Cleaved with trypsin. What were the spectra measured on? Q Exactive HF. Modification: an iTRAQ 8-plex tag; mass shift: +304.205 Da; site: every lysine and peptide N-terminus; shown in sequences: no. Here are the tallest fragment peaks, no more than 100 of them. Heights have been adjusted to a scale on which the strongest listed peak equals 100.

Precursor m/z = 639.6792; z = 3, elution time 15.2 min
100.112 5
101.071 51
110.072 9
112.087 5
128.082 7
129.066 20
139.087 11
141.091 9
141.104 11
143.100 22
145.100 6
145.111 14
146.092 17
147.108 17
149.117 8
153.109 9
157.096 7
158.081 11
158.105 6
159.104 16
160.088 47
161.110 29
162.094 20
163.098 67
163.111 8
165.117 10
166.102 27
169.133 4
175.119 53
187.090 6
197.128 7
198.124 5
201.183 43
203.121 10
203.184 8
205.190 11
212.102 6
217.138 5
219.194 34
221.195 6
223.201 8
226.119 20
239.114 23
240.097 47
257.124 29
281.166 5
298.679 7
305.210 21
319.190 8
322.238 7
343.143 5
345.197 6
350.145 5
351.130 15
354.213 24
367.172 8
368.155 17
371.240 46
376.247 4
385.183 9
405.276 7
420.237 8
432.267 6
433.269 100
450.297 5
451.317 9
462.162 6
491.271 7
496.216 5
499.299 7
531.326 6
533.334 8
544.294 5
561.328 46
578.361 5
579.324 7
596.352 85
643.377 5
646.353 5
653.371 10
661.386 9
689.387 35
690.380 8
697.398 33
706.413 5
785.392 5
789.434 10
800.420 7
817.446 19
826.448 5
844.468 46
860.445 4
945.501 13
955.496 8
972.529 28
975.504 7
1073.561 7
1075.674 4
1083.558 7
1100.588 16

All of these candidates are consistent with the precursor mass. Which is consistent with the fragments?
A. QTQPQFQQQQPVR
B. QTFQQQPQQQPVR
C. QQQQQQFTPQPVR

The answer is C. The number of matched b and y ions is 4 for A, 4 for B and 15 for C.

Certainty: 0.99
Peak assignments: imm(Q) at 101.071 | imm(R-NH3) at 112.087 | y1 at 175.119 | y5^2 at 298.679 | intact tag at 305.210 | y3-NH3 at 354.213 | y3 at 371.240 | internal-QQQ at 385.183 | a1 at 405.276 | b1 at 433.269 | y4 at 499.299 | a2 at 533.334 | b2 at 561.328 | y5-NH3 at 579.324 | y5 at 596.352 | a3 at 661.386 | b3 at 689.387 | y6 at 697.398 | b4-NH3 at 800.420 | b4 at 817.446 | y7-H2O at 826.448 | y7 at 844.468 | b5 at 945.501 | y8-NH3 at 955.496 | y8 at 972.529 | b6 at 1073.561 | y9-NH3 at 1083.558 | y9 at 1100.588